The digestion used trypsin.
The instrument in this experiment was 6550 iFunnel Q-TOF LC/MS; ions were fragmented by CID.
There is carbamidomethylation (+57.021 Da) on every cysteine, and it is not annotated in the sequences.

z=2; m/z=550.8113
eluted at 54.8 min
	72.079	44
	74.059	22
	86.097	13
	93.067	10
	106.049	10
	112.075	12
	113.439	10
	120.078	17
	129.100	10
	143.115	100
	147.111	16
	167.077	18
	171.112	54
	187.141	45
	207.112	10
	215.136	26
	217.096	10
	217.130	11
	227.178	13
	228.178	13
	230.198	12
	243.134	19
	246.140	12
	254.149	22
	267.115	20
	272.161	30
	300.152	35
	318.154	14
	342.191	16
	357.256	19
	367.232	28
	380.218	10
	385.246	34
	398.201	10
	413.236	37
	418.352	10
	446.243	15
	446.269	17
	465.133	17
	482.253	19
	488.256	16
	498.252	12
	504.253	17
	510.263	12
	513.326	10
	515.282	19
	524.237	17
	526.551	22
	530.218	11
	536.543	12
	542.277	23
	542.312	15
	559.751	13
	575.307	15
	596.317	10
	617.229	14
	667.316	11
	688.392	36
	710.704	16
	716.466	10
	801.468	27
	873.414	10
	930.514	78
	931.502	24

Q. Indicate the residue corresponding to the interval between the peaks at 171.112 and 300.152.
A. Gap 129.040: glutamate (E), residue mass 129.043.

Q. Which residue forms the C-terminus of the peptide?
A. Lysine [K].

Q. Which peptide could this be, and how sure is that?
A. AVELLEEAVK (very high, 99%)

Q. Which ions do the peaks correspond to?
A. a2 (143.115), y8 (930.514), b2 (171.112), imm V (72.079), b4 (413.236), y6 (688.392), b3 (300.152), a4 (385.246), a3 (272.161), y7 (801.468), y4 (446.269), y1 (147.111), y5 (575.307), imm L/I (86.097), y1-H2O (129.100)

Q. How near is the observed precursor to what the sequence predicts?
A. The theoretical value, m/z 550.8135, yields a relative error of -4.0 ppm.

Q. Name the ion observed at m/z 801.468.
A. The identity of the m/z 801.468 peak is y7: the last 7 residues (LLEEAVK), charge 1+.

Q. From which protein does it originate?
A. asparagine--tRNA ligase (L484_005478, W9QBZ5, Morus notabilis), residues 419 to 428.